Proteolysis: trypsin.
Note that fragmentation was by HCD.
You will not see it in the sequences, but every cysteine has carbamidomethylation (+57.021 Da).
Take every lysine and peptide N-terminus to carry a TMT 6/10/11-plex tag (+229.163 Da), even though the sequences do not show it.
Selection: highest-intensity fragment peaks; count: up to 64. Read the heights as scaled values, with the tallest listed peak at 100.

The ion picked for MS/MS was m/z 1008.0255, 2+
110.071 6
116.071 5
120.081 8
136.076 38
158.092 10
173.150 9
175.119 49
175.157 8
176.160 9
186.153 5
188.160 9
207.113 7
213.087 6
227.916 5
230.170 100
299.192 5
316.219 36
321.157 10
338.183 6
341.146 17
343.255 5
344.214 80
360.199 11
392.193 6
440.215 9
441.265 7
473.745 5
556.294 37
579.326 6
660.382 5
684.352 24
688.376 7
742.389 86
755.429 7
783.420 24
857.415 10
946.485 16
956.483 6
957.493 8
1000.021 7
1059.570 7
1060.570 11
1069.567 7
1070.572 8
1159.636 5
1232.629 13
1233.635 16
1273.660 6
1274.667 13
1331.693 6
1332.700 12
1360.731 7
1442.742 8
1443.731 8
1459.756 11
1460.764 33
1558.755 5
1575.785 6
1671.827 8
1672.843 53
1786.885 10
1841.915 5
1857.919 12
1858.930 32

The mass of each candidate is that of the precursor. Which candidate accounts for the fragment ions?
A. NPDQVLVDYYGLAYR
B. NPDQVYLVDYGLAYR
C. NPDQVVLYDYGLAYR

Final answer: B, NPDQVYLVDYGLAYR. How many b and y ions does each candidate match? 14 for A, 19 for B and 15 for C.

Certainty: confident, 99%
Explained peaks:
* 230.170 = cleaved tag
* 742.389 = y6
* 344.214 = b1
* 175.119 = y1
* 136.076 = imm. Y
* 556.294 = b3
* 316.219 = a1
* 783.420 = b5
* 684.352 = b4
* 341.146 = internal PDQ
* 1233.635 = y10 iso1
* 946.485 = b6
* 1232.629 = y10
* 1459.756 = y12
* 158.092 = y1-NH3
* 857.415 = y7
* 321.157 = y2-NH3
* 440.215 = internal PDQV
* 1671.827 = y14
* 1070.572 = y9 iso1
* 1442.742 = y12-NH3
* 1069.567 = y9
* 1059.570 = b7
* 755.429 = a5
* 441.265 = b2
* 213.087 = internal PD
* 338.183 = y2
* 392.193 = y3-NH3
* 1331.693 = y11
* 579.326 = y5
* 956.483 = y8
* 1273.660 = b9